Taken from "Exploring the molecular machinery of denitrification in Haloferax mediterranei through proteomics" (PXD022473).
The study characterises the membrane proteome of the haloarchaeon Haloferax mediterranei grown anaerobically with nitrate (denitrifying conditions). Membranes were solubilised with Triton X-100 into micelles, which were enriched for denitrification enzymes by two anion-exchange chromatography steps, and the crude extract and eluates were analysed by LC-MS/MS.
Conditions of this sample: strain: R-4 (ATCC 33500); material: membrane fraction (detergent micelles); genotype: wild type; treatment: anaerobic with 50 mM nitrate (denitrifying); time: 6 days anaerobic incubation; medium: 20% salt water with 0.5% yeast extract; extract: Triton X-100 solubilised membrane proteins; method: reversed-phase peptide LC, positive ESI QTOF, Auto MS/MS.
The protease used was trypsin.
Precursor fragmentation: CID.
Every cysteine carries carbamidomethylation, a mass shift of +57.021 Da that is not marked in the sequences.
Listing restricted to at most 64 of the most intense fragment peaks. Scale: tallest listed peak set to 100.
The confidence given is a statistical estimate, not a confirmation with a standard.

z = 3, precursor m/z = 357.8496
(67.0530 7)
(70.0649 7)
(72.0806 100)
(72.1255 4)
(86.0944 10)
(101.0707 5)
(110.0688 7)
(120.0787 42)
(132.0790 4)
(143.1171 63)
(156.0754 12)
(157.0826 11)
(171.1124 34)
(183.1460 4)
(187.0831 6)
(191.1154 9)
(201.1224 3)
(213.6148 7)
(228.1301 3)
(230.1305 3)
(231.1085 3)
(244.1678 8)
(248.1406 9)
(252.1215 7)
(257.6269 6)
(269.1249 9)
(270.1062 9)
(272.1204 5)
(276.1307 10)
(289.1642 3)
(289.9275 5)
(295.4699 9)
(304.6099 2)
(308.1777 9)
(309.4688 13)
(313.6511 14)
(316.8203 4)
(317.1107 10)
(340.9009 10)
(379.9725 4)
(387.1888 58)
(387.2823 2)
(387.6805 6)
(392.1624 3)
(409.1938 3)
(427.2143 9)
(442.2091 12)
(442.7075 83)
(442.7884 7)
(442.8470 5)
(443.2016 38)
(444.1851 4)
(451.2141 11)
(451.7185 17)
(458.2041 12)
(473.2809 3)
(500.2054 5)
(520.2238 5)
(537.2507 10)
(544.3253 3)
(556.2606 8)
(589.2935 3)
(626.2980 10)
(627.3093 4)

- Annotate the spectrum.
  immonium V 72.08, immonium Q 101.07, immonium H 110.07, immonium F 120.08, a2 143.12, b2 171.11, y4 2+ 213.61, y5-H2O 2+ 269.12, y3 289.16, y6 2+ 313.65, y7 2+ 387.19, y4-NH3 409.19, y8-H2O 2+ 442.21, y8-NH3 2+ 442.71, y8 2+ 451.21, y5-H2O 537.25, y6 626.30

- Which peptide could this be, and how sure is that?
  AVQFAEHGGR
Reliability: 98%

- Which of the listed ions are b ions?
  b2.

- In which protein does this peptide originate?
  Alcohol dehydrogenase (yfmJ1, I3R7Y3), residues 3 to 12.

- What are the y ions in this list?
  y3, y4, y6, y7 and y8.

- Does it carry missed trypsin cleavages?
  No missed cleavages.